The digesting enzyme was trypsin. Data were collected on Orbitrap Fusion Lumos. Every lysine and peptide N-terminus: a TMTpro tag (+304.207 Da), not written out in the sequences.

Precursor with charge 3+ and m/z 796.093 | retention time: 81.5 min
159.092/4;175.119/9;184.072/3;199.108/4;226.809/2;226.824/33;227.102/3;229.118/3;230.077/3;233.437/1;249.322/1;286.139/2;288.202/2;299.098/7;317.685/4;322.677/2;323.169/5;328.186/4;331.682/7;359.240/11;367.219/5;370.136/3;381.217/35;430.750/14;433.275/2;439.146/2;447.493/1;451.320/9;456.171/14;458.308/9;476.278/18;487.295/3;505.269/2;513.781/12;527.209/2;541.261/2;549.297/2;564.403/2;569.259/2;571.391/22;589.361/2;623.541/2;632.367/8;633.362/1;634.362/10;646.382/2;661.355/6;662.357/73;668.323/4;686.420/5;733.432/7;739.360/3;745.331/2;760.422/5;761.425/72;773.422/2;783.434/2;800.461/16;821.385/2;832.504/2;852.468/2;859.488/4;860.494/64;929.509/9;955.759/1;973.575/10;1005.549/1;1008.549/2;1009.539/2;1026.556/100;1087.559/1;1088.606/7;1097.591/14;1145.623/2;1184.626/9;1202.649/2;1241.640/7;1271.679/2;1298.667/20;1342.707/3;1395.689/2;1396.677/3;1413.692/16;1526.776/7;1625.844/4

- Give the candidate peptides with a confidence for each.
  GNWVVIDGGSAPENDIVAIR
Probability correct: 99%
Not ruled out: none in contention

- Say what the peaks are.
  {"159.092": "immonium W", "175.119": "y1", "199.108": "int PE-CO", "227.102": "int PE", "229.118": "int ID", "230.077": "int ND", "286.139": "int IDG", "288.202": "y2", "328.186": "int VID", "359.240": "y3", "456.171": "int PEND", "458.308": "y4", "476.278": "b2", "505.269": "y9-NH3++", "513.781": "y9++", "549.297": "y10++", "569.259": "int PENDI", "571.391": "y5", "634.362": "a3", "662.357": "b3", "668.323": "int PENDIV", "686.420": "y6", "733.432": "a4", "761.425": "b4", "783.434": "y7-NH3", "800.461": "y7", "832.504": "a5", "860.494": "b5", "929.509": "y8", "973.575": "b6", "1008.549": "y9-H2O", "1026.556": "y9", "1088.606": "b7", "1097.591": "y10", "1145.623": "b8", "1184.626": "y11", "1202.649": "b9", "1241.640": "y12", "1271.679": "b10-H2O", "1298.667": "y13", "1342.707": "b11-H2O", "1395.689": "y14-H2O", "1396.677": "y14-NH3", "1413.692": "y14", "1526.776": "y15", "1625.844": "y16"}

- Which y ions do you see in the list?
  y1, y2, y3, y4, y5, y6, y7, y8, y9, y10, y11, y12, y13, y14, y15 and y16.

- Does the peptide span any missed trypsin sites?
  No missed sites.